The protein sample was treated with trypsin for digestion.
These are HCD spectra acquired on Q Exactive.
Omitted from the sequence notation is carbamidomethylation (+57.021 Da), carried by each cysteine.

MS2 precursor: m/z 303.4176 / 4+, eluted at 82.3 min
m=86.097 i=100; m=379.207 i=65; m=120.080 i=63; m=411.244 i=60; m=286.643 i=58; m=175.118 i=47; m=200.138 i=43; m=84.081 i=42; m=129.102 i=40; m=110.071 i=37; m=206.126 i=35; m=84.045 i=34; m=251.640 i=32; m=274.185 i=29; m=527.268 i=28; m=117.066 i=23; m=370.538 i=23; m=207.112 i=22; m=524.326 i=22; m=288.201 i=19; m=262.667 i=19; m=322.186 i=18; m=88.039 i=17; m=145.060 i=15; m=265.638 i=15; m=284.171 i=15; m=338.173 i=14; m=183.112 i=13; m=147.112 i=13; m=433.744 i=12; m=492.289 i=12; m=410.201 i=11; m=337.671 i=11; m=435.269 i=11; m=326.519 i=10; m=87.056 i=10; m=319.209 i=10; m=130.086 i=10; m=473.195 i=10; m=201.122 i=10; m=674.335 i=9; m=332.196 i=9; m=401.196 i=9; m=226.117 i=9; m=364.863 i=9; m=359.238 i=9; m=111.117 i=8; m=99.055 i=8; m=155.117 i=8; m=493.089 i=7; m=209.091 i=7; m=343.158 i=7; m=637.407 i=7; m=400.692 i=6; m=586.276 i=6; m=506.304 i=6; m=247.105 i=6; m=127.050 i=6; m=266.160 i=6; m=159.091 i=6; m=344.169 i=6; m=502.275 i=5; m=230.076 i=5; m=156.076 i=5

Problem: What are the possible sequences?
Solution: TDKNDLLHVR (0.99)

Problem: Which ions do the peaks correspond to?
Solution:
immonium K-NH3	84.081
immonium L/I	86.097
immonium N	87.056
immonium D	88.039
immonium H	110.071
y1	175.118
y3++	206.126
y4++	262.667
y2	274.185
y5++	319.209
y8+++	332.196
internal-NDL	343.158
b6++	344.169
y9+++	370.538
y3	411.244
y7++	433.744
internal-DKND	473.195
y4	524.326
y5	637.407

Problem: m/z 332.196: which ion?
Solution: At m/z 332.196: y8+++, corresponding to the last 8 residues (KNDLLHVR), charge 3+.

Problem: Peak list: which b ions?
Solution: b6.

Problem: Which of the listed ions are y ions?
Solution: y1, y2, y3, y4, y5, y7, y8 and y9.

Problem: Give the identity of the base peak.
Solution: The peak at m/z 86.097 belongs to immonium L/I, i.e. the immonium ion of leucine or isoleucine.